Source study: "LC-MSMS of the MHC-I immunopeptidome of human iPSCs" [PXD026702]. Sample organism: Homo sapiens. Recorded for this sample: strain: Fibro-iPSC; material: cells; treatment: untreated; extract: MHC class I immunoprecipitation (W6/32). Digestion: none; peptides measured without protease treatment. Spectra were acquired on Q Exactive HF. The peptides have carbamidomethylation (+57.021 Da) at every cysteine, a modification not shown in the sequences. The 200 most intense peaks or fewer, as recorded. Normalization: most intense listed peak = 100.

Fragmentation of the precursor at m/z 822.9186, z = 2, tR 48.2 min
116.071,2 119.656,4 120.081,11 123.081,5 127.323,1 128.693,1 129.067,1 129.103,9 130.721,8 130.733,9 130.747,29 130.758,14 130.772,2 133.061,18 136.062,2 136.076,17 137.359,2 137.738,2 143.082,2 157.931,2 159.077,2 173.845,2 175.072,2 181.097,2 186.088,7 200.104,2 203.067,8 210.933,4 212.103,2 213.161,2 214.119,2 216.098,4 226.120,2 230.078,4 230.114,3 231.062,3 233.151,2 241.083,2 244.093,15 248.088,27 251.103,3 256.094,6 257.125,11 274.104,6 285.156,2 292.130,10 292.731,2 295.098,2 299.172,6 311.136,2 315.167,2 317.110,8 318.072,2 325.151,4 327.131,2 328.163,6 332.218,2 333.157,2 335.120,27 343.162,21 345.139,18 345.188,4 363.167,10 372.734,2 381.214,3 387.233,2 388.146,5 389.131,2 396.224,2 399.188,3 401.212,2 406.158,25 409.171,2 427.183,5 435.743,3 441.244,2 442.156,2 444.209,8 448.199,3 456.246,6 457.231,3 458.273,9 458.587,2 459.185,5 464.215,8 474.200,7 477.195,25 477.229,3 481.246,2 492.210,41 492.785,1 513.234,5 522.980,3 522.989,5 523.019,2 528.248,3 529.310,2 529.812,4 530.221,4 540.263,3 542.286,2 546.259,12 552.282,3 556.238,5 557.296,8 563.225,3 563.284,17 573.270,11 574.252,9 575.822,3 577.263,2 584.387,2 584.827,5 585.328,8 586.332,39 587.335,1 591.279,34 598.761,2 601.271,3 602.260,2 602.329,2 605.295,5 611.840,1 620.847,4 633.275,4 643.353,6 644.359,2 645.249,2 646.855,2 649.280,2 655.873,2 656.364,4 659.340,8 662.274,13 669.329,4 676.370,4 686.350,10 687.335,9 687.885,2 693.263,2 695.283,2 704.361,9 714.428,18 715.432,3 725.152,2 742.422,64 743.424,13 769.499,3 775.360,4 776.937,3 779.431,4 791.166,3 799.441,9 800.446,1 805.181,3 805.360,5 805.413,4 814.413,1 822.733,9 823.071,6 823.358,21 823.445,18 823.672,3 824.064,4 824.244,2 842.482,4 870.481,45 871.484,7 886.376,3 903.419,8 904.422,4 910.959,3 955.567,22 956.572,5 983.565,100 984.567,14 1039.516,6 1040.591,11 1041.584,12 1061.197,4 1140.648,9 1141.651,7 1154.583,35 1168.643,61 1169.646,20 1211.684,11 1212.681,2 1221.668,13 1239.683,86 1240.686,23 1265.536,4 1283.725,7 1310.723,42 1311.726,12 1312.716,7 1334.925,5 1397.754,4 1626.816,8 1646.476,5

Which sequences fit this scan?
1. TSRLQGVGALGQAASDN 99%

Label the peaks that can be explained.
int GA	129.067
y1	133.061
int AA	143.082
int AS	159.077
int SD-CO	175.072
int QG	186.088
int QA	200.104
int SD	203.067
int AAS-H2O	212.103
int GVG	214.119
y2-H2O	230.078
int AAS	230.114
y2-NH3	231.062
y2	248.088
int ASD-H2O	256.094
int GQA	257.125
int ASD	274.104
int QGV	285.156
int LQG	299.172
y3-H2O	317.110
b3-NH3	328.163
y3	335.120
int AASD	345.139
b3	345.188
y4-H2O	388.146
y4-NH3	389.131
y4	406.158
b9²⁺	435.743
b4-NH3	441.244
b4	458.273
y5-H2O	459.185
y5	477.195
b12-H2O²⁺	575.822
b12²⁺	584.827
b5	586.332
b5+i	587.335
b6	643.353
b6+i	644.359
y7-NH3	645.249
b14-H2O²⁺	646.855
y7	662.274
a7	714.428
a7+i	715.432
b7	742.422
b7+i	743.424
y8	775.360
b8	799.441
b8+i	800.446
parent-NH3²⁺	814.413
a9	842.482
b9	870.481
b9+i	871.484
y10	903.419
y10+i	904.422
a10	955.567
a10+i	956.572
b10	983.565
b10+i	984.567
b11	1040.591
a12	1140.648
a12+i	1141.651
b12	1168.643
b12+i	1169.646
a13	1211.684
a13+i	1212.681
b13-H2O	1221.668
b13	1239.683
b13+i	1240.686
b14	1310.723
b14+i	1311.726
b15	1397.754

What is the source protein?
BOS complex subunit NOMO2 (NOMO2, Q5JPE7), residues 1188 to 1204 (not unique: other genes encoding it, 1).

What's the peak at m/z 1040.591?
m/z 1040.591 corresponds to b11, i.e. the first 11 residues (TSRLQGVGALG), charge 1+.

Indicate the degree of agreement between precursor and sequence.
Computed m/z 822.9186, giving 0.0 ppm error.

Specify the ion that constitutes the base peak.
m/z 983.565 is assigned as b10, that is, the first 10 residues (TSRLQGVGAL), charge 1+.